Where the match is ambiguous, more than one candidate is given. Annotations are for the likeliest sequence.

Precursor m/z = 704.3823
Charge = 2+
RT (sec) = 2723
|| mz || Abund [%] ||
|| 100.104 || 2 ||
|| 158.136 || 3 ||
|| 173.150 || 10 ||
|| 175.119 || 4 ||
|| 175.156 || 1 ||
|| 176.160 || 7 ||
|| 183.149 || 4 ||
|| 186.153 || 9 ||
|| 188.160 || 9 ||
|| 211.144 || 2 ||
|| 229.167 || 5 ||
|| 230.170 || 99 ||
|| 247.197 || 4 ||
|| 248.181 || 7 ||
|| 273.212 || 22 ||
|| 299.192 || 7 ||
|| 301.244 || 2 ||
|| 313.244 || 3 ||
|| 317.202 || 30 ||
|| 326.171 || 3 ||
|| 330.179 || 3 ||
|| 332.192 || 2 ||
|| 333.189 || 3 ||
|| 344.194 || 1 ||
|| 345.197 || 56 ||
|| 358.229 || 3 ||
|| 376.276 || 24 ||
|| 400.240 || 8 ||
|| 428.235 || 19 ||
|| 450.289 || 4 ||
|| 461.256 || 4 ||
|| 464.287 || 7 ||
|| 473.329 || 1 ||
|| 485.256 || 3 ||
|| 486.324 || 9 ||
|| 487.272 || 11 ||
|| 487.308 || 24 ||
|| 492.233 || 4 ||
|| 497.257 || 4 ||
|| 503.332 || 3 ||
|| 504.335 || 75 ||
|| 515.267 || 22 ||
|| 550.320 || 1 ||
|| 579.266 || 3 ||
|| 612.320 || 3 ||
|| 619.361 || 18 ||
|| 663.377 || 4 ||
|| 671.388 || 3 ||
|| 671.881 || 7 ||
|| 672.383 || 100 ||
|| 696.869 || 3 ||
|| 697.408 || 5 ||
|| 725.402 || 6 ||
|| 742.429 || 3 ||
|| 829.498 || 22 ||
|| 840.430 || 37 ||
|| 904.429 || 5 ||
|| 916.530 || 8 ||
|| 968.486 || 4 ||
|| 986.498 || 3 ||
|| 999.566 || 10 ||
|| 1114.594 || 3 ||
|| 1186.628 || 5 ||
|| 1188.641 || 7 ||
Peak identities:
376.276 y1 +K[+229.1629]
504.335 y2 +Q
619.361 y3 +D
829.498 y5 +PI
916.530 y6 +S
345.197 b1 +[+229.1629]-D
492.233 b2 +M[+15.9949]
579.266 b3 +S
904.429 b6 +PID
486.324 y2-H2O
487.308 y2-NH3
999.566 y7-CH4SO
428.235 b2-CH4SO
515.267 b3-CH4SO
612.320 b4-CH4SO
725.402 b5-CH4SO
840.430 b6-CH4SO
968.486 b7-CH4SO
317.202 a1
672.383 parent-CH4SO++
326.171 internal-PID
230.170 tag ion
Proposed peptide: [+229.1629]-DM[+15.9949]SPIDQK[+229.1629] (very strong, 99%)
Modified residues: a TMT 6/10/11-plex tag on the N-terminus, oxidation on M2 and a TMT 6/10/11-plex tag on K8
Molecular formula: C54[13C]8H104N12[15N]2O20S
Error: +1.4 ppm
Share of listed intensity explained: 74%
Backbone bonds with an ion: 6 of 7
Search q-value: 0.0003
Measured neutral mass: 1406.750 Da
Order not fixed by the main ion series: P4-I5

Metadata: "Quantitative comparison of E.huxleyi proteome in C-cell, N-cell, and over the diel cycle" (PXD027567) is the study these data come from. Organism(s): Emiliania huxleyi. Protein cleavage by trypsin. The instrument was Q Exactive HF, and the fragmentation method was HCD.